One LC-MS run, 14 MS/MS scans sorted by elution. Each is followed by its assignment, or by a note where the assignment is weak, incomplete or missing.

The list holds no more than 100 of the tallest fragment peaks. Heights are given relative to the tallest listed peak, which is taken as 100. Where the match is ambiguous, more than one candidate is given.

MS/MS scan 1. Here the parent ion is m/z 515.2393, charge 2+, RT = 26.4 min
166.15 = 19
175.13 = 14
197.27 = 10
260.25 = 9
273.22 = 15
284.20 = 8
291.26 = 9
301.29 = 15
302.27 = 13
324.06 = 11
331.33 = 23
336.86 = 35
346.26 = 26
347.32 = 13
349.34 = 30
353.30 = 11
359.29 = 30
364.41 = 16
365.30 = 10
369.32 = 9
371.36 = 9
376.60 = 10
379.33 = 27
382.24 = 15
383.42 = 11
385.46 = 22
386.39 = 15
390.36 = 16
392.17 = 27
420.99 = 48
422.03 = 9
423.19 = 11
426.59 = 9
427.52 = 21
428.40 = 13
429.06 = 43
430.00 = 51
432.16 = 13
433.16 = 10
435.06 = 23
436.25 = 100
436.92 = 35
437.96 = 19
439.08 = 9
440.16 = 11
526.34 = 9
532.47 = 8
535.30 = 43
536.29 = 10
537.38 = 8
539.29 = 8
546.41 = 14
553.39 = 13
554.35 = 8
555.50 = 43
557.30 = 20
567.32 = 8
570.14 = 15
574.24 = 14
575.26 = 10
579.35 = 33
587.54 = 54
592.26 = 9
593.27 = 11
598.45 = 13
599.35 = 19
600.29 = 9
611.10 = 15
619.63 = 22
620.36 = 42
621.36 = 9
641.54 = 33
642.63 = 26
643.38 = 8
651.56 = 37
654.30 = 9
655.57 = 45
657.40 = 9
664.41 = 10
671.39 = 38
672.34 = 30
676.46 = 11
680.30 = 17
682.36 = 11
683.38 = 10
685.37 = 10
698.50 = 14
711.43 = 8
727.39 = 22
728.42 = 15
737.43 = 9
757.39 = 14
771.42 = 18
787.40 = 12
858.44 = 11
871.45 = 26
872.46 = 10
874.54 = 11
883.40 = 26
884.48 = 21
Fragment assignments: 359.29: y3 | 620.36: y5 | 757.39: y6 | 871.45: y8 | 436.25: y8(2+) | 273.22: b4 | 557.30: b6 | 671.39: b7 | 883.40: b9 | 392.17: b5-18 | 539.29: b6-18 | 654.30: b7-17 | 621.36: y5 M+1 | 872.46: y8 M+1
Best candidate: SAGGHFNPDK (65%) or something unlisted (35%)
Observed mass: 1028.464 Da

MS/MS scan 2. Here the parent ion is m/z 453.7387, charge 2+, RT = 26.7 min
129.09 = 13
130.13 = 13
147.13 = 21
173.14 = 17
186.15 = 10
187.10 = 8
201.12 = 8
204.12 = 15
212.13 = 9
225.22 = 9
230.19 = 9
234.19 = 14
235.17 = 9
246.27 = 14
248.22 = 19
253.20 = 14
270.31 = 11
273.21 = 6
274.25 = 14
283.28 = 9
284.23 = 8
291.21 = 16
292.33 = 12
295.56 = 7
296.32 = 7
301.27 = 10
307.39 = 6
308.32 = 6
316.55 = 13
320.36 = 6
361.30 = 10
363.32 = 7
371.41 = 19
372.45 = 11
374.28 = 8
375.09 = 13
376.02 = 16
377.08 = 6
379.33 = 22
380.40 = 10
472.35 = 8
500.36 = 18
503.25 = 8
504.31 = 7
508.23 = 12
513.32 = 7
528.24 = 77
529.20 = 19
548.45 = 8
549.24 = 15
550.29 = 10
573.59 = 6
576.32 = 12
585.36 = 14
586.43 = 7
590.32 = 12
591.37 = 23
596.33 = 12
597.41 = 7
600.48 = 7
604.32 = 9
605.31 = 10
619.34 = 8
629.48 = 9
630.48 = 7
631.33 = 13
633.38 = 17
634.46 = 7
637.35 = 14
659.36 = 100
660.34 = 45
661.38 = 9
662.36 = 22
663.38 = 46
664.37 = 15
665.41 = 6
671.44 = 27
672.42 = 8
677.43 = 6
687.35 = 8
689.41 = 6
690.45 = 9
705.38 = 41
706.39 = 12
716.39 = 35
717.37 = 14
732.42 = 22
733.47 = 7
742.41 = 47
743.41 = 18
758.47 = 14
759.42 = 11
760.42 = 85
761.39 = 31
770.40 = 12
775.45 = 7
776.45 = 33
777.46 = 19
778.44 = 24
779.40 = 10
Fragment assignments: 147.13: y1 | 248.22: y2 | 379.33: y3 | 508.23: y4 | 637.35: y5 | 270.31: b2 | 528.24: b4 | 659.36: b5 | 760.42: b6 | 129.09: y1-18 | 230.19: y2-18 | 619.34: y5-18 | 775.45: y6-18 | 253.20: b2-17 | 742.41: b6-18 | 529.20: b4 M+1 | 660.34: b5 M+1 | 761.39: b6 M+1
Best candidate: IREEMTK (80%) or something unlisted (20%)
Observed mass: 905.463 Da

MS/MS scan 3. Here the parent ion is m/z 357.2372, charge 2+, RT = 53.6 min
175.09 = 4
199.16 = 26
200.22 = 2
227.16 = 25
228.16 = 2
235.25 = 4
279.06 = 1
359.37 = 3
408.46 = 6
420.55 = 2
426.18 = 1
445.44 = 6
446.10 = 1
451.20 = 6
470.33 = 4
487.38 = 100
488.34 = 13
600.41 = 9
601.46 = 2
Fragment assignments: 175.09: y1 | 359.37: y3 | 487.38: y5 | 600.41: y6 | 227.16: b2 | 470.33: y5-17 | 408.46: b5-18 | 199.16: a2 | 488.34: y5 M+1 | 601.46: y6 M+1
Best candidate: LLGAAIR (85%) or something unlisted (15%)
Mass error: +0.4 ppm
Protein: DNA polymerase III subunit gamma/tau (dnaX, A0AAQ1P264)
Observed mass: 712.460 Da

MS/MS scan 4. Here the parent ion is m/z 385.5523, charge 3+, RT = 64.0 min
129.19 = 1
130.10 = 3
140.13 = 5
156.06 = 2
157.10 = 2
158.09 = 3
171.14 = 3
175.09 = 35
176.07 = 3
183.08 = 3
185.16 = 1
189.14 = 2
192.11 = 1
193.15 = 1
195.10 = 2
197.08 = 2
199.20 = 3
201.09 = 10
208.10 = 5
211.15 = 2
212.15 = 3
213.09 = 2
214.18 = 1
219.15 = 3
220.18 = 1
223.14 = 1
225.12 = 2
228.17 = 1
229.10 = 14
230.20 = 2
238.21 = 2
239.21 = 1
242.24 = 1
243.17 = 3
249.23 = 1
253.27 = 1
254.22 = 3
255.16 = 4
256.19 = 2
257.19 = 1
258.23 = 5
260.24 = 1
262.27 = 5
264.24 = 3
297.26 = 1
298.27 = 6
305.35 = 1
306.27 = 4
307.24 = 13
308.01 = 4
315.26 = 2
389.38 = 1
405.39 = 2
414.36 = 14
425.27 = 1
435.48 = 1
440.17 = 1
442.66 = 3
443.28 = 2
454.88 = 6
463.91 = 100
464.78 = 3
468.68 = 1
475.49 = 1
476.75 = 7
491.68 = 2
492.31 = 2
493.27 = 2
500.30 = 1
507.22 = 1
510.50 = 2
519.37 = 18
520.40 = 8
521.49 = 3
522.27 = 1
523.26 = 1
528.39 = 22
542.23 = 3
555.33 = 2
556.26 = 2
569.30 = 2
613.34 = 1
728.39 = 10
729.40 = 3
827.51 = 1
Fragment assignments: nothing assigned
Best candidate: unassigned
Observed mass: 1153.635 Da

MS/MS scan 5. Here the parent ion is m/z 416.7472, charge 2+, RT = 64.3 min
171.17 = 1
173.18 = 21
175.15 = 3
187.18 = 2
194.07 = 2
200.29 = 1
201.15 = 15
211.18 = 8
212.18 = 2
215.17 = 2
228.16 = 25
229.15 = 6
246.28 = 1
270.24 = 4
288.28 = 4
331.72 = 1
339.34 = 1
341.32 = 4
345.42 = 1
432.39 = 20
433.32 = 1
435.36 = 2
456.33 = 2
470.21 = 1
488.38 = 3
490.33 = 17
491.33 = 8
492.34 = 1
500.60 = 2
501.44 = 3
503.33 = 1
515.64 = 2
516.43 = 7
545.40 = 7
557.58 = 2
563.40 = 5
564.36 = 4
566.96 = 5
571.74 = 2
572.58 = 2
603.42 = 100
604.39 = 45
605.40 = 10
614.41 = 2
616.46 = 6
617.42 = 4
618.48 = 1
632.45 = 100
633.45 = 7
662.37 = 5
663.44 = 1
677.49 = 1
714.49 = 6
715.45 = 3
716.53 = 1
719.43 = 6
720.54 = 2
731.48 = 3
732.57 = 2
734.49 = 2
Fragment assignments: 175.15: y1 | 432.39: y4 | 545.40: y5 | 632.45: y6 | 201.15: b2 | 288.28: b3 | 488.38: b5 | 228.16: y2-18 | 270.24: b3-18 | 173.18: a2 | 433.32: y4 M+1 | 633.45: y6 M+1
Best candidate: SISISVAR (95%)
Mass error: -1.9 ppm
Protein: Keratin, type II cytoskeletal 1 (KRT1, P04264)
Observed mass: 831.480 Da

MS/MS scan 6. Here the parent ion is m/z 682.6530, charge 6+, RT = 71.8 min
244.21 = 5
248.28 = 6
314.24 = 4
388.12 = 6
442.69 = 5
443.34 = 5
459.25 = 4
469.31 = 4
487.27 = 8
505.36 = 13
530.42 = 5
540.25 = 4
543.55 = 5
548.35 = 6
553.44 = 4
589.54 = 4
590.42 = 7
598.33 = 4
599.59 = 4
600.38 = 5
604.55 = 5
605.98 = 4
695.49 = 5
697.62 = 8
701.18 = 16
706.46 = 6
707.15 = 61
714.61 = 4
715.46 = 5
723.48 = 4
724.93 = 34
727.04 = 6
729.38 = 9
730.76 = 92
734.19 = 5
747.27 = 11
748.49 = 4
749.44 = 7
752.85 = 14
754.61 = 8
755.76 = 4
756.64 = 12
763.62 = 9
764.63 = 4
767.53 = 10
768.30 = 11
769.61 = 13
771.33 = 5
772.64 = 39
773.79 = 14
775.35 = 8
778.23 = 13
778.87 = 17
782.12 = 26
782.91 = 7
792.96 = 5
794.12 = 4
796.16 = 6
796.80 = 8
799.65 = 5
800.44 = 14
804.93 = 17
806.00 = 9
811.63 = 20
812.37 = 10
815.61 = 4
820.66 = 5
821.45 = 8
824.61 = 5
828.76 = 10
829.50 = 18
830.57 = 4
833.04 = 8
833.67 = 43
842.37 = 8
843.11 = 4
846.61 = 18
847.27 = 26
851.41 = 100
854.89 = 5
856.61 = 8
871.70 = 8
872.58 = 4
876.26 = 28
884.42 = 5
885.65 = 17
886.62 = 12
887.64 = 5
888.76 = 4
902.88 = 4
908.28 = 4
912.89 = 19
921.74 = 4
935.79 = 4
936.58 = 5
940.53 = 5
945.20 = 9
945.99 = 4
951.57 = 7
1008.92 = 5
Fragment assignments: nothing assigned
Best candidate: none found
Observed mass: 4089.874 Da

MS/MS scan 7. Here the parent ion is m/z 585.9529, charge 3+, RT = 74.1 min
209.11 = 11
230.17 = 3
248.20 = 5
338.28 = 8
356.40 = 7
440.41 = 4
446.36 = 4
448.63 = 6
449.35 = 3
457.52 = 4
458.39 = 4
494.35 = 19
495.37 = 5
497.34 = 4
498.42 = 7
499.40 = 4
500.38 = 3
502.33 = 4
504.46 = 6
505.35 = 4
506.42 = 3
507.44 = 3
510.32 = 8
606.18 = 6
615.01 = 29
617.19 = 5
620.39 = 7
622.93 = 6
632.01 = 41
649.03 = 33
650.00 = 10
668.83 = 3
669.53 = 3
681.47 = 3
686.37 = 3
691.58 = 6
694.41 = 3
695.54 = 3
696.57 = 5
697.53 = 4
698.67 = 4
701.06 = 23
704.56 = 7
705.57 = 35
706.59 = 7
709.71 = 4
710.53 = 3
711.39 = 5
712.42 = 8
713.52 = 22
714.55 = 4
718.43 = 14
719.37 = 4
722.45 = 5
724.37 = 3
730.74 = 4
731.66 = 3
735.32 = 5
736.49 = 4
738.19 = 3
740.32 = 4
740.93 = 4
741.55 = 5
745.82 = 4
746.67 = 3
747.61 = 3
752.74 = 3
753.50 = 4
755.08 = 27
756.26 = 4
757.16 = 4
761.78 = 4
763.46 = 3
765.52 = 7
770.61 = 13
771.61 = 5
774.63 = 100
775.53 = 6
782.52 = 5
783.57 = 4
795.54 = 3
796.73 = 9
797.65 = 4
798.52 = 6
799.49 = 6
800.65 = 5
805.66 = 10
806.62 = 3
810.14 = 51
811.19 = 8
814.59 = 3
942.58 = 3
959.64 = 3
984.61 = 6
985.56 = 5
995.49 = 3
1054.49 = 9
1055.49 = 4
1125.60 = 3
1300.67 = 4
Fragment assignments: 248.20: y2 | 494.35: y4 | 615.01: y10(2+) | 701.06: y12(2+) | 774.63: y13(2+) | 810.14: y14(2+) | 209.11: b2 | 632.01: b11(2+) | 705.57: b12(2+) | 755.08: b13(2+) | 805.66: b14(2+) | 230.17: y2-18 | 338.28: b3-18 | 796.73: b14-18(2+) or b14-17(2+) | 495.37: y4 M+1
Best candidate: HAFGDQYRATDFVTK (95%)
Mass error: -0.4 ppm
Observed mass: 1754.837 Da

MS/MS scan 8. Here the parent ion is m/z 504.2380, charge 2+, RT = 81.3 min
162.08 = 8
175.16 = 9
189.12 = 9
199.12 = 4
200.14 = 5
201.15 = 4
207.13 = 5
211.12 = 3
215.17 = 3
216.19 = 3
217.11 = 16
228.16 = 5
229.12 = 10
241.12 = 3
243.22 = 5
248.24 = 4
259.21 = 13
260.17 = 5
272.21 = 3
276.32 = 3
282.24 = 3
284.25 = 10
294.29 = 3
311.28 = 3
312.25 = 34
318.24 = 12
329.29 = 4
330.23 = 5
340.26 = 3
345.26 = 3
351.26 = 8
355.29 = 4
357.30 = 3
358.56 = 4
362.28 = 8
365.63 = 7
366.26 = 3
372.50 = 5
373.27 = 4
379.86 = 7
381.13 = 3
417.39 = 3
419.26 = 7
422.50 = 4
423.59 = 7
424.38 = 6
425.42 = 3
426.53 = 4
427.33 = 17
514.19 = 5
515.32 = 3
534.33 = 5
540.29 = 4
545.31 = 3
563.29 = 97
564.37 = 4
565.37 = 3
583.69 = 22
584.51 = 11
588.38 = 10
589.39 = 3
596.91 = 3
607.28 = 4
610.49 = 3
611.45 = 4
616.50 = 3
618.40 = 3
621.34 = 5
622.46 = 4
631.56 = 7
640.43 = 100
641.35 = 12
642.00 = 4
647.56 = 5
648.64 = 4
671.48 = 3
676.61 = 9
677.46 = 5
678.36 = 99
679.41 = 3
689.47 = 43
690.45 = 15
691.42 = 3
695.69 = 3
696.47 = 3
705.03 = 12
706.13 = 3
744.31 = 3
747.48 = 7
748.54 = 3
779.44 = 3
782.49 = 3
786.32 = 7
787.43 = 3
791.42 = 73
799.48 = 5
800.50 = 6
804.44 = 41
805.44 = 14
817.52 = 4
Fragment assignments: 351.26: y3 | 563.29: y5 | 678.36: y6 | 791.42: y7 | 217.11: b2 | 330.23: b3 | 804.44: b7 | 545.31: y5-18 | 199.12: b2-18 | 312.25: b3-18 | 786.32: b7-18 | 189.12: a2 | 564.37: y5 M+1 | 679.41: y6 M+1 | 787.43: b7-18 M+1 | 805.44: b7 M+1
Best candidate: DTLDPDFGK (70%) or something unlisted (30%)
Observed mass: 1006.461 Da

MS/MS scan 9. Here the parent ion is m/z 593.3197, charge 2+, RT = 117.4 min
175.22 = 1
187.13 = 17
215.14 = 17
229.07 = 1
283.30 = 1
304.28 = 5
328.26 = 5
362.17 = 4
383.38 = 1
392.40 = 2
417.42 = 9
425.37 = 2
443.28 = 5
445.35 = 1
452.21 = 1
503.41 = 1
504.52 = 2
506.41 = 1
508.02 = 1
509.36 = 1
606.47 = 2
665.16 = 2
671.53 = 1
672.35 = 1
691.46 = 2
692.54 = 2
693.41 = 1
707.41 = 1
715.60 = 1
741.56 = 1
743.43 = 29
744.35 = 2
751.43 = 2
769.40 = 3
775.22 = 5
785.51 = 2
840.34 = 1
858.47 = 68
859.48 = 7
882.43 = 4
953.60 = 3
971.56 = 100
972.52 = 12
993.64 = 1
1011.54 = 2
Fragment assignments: 304.28: y2 | 858.47: y7 | 971.56: y8 | 215.14: b2 | 328.26: b3 | 882.43: b8 | 1011.54: b9 | 953.60: y8-18 | 187.13: a2 | 859.48: y7 M+1 | 972.52: y8 M+1
Best candidate: VDISKHTTER (35%) or something unlisted (65%)
Observed mass: 1184.625 Da

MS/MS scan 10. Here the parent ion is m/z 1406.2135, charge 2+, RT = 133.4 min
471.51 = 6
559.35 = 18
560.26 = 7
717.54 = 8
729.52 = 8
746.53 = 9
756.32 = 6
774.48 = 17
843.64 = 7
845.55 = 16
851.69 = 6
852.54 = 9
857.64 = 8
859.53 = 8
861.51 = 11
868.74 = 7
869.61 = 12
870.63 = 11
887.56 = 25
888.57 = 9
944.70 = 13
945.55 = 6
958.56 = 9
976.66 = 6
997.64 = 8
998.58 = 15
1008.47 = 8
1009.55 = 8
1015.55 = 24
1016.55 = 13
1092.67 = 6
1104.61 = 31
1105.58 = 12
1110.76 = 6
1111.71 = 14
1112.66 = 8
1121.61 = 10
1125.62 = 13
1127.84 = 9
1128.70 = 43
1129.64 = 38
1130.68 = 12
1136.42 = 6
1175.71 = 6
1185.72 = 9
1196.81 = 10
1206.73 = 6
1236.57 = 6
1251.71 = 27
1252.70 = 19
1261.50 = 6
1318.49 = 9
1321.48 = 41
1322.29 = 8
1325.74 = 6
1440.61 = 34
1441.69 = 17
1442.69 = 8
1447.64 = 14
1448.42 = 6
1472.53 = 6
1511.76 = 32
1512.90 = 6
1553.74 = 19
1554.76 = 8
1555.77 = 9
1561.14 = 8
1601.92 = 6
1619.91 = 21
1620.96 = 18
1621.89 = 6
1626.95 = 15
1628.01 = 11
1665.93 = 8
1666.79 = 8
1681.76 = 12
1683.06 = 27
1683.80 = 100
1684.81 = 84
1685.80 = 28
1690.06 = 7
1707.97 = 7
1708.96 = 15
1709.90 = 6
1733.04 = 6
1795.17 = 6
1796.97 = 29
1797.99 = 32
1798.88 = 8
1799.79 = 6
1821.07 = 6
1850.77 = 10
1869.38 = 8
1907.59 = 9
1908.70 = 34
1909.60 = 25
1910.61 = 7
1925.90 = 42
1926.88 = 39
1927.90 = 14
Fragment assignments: 559.35: y5 | 857.64: y8 | 944.70: y9 | 1104.61: y10 | 1251.71: y11 | 1511.76: y13 | 1626.95: y14 | 1683.80: y15 | 1796.97: y16 | 1321.48: y24(2+) | 774.48: b8 | 887.56: b9 | 1015.55: b10 | 1128.70: b11 | 1185.72: b12 | 1707.97: b16 | 869.61: b9-18 | 997.64: b10-18 | 998.58: b10-17 | 1110.76: b11-18 | 1111.71: b11-17 | 1690.06: b16-18 | 746.53: a8 | 859.53: a9 | 560.26: y5 M+1 | 888.57: b9 M+1 | 945.55: y9 M+1 | 1016.55: b10 M+1 | 1105.58: y10 M+1 | 1112.66: b11-17 M+1 | 1129.64: b11 M+1 | 1252.70: y11 M+1 | 1512.90: y13 M+1 | 1628.01: y14 M+1 | 1684.81: y15 M+1 | 1797.99: y16 M+1
Best candidate: AVGPYSQAIQLGDFLFC(cam)SGQISIDPK (90%)
Mass error: +6.2 ppm
Protein: Reactive intermediate/imine deaminase (AZI86_15085, A0A150WKA2)
Observed mass: 2810.412 Da

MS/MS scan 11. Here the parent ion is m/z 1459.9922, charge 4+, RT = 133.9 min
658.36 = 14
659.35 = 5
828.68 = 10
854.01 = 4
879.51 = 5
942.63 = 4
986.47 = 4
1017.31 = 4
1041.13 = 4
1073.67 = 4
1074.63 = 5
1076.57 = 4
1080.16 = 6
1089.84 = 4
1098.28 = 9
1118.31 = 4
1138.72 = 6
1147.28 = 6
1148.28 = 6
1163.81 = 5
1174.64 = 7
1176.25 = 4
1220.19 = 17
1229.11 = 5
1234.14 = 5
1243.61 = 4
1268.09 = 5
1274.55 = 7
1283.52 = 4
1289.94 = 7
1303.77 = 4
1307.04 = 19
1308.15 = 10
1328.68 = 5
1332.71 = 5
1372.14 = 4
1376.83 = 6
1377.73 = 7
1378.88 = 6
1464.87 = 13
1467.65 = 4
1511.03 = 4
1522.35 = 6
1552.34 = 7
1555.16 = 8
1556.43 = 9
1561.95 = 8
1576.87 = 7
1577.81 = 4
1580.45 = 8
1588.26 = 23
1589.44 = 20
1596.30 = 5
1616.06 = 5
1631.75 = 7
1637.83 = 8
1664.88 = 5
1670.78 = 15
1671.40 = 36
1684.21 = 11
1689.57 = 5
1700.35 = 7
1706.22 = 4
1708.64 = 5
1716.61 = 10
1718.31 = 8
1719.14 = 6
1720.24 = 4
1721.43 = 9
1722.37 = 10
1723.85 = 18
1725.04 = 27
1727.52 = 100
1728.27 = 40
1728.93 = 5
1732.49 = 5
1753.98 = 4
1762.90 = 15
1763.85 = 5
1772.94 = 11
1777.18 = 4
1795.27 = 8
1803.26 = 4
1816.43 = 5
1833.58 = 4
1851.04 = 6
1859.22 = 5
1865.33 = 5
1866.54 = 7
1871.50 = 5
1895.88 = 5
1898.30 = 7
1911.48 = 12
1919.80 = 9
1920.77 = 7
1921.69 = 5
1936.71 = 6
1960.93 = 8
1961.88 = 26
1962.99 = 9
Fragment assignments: nothing assigned
Best candidate: none found
Observed mass: 5835.940 Da

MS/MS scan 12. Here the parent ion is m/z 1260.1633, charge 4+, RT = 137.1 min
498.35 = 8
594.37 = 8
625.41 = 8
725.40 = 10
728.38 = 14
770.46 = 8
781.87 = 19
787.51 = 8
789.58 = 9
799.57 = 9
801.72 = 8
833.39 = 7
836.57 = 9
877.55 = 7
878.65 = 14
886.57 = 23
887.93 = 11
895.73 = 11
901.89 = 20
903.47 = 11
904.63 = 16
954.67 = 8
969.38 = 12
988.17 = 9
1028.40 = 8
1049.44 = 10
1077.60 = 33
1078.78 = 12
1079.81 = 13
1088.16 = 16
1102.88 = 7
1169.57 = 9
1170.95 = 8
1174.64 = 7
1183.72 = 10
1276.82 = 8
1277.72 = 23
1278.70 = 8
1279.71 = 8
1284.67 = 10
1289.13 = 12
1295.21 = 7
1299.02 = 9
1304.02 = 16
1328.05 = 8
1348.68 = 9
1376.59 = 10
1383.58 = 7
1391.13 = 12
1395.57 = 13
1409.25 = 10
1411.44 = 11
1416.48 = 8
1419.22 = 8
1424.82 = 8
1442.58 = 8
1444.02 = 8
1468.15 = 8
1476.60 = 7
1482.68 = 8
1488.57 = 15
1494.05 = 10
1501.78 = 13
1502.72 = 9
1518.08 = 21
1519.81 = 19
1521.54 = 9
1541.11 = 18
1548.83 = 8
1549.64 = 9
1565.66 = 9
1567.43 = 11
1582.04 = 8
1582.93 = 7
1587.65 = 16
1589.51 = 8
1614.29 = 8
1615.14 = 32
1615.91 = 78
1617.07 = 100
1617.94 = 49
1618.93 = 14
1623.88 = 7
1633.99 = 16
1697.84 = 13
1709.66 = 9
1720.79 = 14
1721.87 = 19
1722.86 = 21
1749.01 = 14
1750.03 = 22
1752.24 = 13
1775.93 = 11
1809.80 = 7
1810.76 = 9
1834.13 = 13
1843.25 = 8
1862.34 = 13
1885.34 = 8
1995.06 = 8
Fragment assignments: nothing assigned
Best candidate: unknown
Observed mass: 5036.624 Da

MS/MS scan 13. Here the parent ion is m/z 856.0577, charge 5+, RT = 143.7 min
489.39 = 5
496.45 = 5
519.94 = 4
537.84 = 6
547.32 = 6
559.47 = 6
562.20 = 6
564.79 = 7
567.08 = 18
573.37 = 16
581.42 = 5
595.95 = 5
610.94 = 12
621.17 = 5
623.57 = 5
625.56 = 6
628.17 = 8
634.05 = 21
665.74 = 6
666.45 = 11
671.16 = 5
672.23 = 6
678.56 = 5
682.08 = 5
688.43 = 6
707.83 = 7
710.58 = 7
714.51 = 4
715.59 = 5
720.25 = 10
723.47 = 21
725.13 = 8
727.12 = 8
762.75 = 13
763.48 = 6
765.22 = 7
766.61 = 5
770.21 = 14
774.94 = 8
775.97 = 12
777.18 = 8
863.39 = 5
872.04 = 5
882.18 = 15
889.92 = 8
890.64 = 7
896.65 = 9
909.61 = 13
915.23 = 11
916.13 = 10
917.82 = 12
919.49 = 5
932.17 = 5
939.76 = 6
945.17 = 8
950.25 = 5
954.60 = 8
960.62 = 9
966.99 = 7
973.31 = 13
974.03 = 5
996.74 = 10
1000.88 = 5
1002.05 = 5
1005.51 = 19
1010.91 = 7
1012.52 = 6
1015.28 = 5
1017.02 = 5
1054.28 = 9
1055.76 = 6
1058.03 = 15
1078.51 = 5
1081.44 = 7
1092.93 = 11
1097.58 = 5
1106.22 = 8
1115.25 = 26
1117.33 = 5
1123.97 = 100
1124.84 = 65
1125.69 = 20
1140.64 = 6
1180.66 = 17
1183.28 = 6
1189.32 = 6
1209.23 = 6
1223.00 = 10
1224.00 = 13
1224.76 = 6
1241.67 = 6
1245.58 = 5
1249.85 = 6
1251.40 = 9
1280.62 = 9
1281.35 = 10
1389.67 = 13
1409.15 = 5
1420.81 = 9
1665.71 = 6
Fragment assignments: nothing assigned
Best candidate: not identified
Observed mass: 4275.252 Da

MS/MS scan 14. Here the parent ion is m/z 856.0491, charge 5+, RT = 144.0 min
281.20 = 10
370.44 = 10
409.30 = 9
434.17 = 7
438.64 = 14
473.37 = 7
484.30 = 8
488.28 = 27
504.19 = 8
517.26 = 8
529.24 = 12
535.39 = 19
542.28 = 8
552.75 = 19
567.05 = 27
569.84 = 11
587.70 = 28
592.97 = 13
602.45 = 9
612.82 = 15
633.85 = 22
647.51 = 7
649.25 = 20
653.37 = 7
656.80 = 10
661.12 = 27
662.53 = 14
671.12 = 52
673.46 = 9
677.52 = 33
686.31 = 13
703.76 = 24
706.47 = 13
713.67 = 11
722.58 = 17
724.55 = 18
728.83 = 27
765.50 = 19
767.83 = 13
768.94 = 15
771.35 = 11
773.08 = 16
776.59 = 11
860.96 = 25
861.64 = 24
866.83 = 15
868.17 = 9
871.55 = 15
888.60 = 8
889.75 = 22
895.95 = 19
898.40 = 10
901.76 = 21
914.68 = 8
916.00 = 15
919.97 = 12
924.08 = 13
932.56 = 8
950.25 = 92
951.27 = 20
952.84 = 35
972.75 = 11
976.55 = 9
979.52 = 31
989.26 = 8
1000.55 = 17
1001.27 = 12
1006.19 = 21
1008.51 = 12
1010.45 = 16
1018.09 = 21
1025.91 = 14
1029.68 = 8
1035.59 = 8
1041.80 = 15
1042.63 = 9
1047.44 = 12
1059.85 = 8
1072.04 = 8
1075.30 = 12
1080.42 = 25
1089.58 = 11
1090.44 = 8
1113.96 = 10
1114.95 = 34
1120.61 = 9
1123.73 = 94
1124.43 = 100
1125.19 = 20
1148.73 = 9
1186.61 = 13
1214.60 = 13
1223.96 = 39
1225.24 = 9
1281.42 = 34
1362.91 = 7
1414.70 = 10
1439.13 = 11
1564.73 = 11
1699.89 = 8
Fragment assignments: nothing assigned
Best candidate: not identified
Observed mass: 4275.209 Da

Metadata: The proteins underwent trypsin digestion. Peptide fragmentation: CID. Low-resolution MS/MS; allow 0.5 m/z on fragment masses.